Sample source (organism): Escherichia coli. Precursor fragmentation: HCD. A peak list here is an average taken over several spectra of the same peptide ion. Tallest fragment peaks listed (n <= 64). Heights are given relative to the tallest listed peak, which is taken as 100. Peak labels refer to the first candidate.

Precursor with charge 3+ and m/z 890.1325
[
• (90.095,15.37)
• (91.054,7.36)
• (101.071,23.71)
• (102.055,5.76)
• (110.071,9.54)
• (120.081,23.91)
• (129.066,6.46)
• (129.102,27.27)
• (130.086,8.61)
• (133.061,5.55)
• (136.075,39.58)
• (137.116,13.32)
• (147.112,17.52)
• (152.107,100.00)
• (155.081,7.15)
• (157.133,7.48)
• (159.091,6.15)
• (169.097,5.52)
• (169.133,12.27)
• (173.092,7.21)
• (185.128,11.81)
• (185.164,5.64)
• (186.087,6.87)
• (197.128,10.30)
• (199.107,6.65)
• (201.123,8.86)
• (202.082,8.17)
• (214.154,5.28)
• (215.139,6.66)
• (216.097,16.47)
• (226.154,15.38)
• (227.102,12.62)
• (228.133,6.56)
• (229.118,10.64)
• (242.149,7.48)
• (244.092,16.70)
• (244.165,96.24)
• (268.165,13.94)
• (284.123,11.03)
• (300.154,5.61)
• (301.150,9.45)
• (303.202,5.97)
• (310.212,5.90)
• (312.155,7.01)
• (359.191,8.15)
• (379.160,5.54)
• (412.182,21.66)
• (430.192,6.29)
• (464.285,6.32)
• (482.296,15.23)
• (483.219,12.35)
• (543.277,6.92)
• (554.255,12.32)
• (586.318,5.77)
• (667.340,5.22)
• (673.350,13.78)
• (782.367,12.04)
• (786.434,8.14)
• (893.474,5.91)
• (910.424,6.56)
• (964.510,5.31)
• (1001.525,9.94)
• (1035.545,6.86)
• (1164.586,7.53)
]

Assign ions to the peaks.
147.112 -> y1, 244.165 -> y2, 359.191 -> y3, 586.318 -> y5, 673.350 -> y6, 786.434 -> y7, 1001.525 -> y9, 1164.586 -> y10, 173.092 -> b2, 482.296 -> b4, 893.474 -> b8, 964.510 -> b9, 1035.545 -> b10, 129.102 -> y1-H2O, 130.086 -> y1-NH3, 226.154 -> y2-H2O, 155.081 -> b2-H2O, 268.165 -> b3-H2O, 464.285 -> b4-H2O, 284.123 -> int(PEG), 300.154 -> int(ALD), 379.160 -> int(YSQ), 412.182 -> int(PEGQ), 430.192 -> int(SNLD), 483.219 -> int(PEGQA), 554.255 -> int(PEGQAA), 101.071 -> immonium Q, 102.055 -> immonium E, 136.075 -> immonium Y

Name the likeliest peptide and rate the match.
ATLK[+68.0262]PEGQAALDQLYSQLSNLDPK (99%)

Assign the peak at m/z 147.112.
m/z 147.112 corresponds to y1, i.e. the last residue (K), charge 1+.